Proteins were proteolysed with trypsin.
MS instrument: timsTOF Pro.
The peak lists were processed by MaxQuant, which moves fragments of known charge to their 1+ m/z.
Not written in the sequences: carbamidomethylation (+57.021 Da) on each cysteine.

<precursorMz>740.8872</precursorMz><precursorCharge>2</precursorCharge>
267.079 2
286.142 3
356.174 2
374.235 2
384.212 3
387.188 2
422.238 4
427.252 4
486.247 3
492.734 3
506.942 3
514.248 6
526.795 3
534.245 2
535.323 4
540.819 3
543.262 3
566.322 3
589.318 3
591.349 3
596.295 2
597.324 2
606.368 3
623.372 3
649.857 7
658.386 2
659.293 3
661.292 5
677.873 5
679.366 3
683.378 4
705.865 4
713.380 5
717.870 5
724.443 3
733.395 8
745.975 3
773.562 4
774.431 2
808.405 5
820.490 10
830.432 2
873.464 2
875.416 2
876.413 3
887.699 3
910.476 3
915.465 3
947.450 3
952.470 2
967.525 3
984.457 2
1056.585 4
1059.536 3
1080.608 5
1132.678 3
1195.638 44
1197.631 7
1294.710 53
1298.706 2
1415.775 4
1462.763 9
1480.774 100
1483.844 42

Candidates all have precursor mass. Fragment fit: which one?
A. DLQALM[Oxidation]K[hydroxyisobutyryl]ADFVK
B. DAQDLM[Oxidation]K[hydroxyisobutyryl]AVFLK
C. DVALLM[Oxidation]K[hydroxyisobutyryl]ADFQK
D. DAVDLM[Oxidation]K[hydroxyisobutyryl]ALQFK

The answer is D, DAVDLM[Oxidation]K[hydroxyisobutyryl]ALQFK. Per candidate, the matched b and y ions number 1 for A, 2 for B, 6 for C and 14 for D.

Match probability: 0.90
Ions assigned: 286.142 -> b3 | 422.238 -> y3 | 514.248 -> b5 | 535.323 -> y4 | 589.318 -> y9-H2O++ | 606.368 -> y5 | 661.292 -> b6 | 683.378 -> y11++ | 820.490 -> y6 | 875.416 -> b7 | 967.525 -> y7 | 1059.536 -> b9 | 1080.608 -> y8 | 1195.638 -> y9 | 1294.710 -> y10 | 1480.774 -> precursor